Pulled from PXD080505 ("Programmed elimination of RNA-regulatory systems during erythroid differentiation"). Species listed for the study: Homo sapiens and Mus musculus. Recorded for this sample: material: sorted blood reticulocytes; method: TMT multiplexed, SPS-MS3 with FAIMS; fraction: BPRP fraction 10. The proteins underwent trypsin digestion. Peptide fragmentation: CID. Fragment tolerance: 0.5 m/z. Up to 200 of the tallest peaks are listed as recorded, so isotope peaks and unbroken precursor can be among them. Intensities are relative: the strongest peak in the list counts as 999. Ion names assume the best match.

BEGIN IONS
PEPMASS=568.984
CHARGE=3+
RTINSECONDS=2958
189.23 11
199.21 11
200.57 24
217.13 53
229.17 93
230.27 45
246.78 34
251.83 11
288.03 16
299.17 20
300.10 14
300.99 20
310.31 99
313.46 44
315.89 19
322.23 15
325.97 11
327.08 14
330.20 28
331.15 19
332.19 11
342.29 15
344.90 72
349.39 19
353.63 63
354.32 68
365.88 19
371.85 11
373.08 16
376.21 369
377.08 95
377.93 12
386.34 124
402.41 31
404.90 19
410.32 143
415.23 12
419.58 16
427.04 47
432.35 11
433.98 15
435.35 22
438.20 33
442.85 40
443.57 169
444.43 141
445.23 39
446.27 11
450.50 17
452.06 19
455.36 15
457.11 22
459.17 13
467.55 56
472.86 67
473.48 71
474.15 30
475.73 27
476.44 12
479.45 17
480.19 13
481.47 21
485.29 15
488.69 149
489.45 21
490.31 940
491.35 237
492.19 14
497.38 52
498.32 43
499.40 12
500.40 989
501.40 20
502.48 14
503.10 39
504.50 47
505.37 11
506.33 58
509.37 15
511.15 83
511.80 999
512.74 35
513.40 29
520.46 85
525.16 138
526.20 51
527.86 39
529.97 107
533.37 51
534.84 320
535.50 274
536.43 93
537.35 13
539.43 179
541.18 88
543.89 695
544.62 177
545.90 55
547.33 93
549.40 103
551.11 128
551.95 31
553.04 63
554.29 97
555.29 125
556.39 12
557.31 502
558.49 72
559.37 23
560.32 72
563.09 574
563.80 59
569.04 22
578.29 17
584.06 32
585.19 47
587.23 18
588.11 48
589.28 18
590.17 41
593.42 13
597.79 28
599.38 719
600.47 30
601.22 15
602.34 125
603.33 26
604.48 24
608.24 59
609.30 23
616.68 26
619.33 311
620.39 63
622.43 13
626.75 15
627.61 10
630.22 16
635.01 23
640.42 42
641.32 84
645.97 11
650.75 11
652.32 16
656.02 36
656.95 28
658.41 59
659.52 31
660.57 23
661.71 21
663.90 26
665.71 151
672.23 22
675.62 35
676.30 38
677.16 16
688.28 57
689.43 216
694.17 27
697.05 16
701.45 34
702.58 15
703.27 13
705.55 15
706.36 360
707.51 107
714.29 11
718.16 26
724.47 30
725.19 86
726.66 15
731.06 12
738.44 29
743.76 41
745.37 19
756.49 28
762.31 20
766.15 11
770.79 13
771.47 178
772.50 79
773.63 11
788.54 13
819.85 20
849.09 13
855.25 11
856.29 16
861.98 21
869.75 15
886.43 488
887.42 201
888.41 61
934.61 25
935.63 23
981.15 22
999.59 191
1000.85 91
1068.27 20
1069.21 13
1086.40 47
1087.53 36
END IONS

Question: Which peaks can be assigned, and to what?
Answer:
m/z 310.31: y3++
m/z 376.21: y1
m/z 377.08: y1 M+1
m/z 386.34: b5++
m/z 410.32: y5++
m/z 443.57: b6++
m/z 490.31: y2
m/z 491.35: y2 M+1
m/z 500.40: b7++
m/z 534.84: b8-H2O++
m/z 543.89: b8++
m/z 563.09: prec-H2O+++
m/z 599.38: b9-H2O++
m/z 602.34: y3-NH3
m/z 603.33: y3-NH3 M+1
m/z 619.33: y3
m/z 620.39: y3 M+1
m/z 658.41: b4
m/z 659.52: b4 M+1
m/z 665.71: b10++
m/z 689.43: y4-NH3
m/z 706.36: y4
m/z 707.51: y4 M+1
m/z 771.47: b5
m/z 772.50: b5 M+1
m/z 886.43: b6
m/z 887.42: b6 M+1
m/z 999.59: b7

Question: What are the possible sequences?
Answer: [TMT6plex]-DLEALDLSENK[TMT6plex] - confident, 99%